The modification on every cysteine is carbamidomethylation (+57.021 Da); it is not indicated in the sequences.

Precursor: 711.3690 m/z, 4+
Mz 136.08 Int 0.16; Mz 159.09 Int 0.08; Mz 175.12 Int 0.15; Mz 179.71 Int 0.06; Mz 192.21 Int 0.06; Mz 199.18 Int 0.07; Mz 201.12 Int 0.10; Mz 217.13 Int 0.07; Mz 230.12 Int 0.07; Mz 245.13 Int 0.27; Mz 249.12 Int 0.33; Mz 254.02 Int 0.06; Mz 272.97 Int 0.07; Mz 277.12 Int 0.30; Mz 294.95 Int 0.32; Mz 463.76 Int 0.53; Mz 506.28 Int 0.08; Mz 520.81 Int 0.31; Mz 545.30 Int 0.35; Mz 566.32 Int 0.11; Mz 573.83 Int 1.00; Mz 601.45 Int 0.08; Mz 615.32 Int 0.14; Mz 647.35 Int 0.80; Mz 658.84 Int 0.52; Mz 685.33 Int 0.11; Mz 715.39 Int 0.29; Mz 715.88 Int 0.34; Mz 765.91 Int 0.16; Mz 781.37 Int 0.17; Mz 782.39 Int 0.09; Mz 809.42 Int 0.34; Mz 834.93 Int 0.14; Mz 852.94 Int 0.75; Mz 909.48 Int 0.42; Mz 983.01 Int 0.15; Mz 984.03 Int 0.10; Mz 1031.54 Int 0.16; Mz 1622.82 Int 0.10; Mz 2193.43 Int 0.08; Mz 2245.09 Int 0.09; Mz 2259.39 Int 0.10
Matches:
- FEYDLLPFLSSTISPYYRQSLFR, probability 99%
Modified residues: none
Elemental formula: C136H196N30O37
Calculated mass: 2841.4378 Da
Neutral mass: 2841.447 Da
Cleavage: one end was not made by the enzyme
Fragment annotation: imm. Y at 136.08; y1+ at 175.12; internal LS at 201.12; internal PF-CO at 217.13; internal PF at 245.13; a2+ at 249.12; b2+ at 277.12; y9++ at 615.32; y10++ at 658.84; y11++ at 715.39; y11++ isotope at 715.88; y12++ at 765.91; b6+ at 781.37; y13++ at 809.42; y14++ at 852.94; y15++ at 909.48; y16++ at 983.01; y17++ at 1031.54

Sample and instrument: The material is from Homo sapiens. Recorded for this sample: material: lens fiber cells; extract: urea-insoluble fraction; lens region: inner nucleus. Enzyme: trypsin. Recorded with HCD fragmentation (instrument: Q Exactive).